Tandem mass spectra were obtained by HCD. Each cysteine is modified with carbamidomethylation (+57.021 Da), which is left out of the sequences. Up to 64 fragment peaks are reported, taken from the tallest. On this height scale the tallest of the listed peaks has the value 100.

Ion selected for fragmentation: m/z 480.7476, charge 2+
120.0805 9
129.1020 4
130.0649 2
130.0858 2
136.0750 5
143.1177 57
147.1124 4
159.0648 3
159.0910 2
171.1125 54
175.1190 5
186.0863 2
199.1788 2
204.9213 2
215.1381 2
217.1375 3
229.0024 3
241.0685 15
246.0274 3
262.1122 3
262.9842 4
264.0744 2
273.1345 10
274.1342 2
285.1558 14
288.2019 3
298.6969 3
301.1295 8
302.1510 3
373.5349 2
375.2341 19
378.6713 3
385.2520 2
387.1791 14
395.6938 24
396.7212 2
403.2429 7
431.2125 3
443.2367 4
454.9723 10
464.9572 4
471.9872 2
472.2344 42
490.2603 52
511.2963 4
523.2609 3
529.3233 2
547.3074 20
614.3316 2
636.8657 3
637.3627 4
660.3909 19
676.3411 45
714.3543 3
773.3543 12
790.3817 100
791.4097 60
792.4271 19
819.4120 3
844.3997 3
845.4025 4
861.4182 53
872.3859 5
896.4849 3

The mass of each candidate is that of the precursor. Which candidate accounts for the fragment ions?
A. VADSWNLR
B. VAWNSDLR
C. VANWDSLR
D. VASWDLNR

C
Matched b and y ions stand at 7 for A, 8 for B, 11 for C and 6 for D.

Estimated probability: 0.99
Matched peaks: 143.1177 -> a2+, 159.0910 -> imm W, 171.1125 -> b2+, 175.1190 -> y1+, 186.0863 -> internal-AN, 273.1345 -> internal-NW-CO, 285.1558 -> b3+, 288.2019 -> y2+, 301.1295 -> internal-NW, 375.2341 -> y3+, 387.1791 -> y6-NH3++, 395.6938 -> y6++, 431.2125 -> y7++, 472.2344 -> p-NH3++, 490.2603 -> y4+, 676.3411 -> y5+, 773.3543 -> y6-NH3+, 790.3817 -> y6+, 844.3997 -> y7-NH3+, 861.4182 -> y7+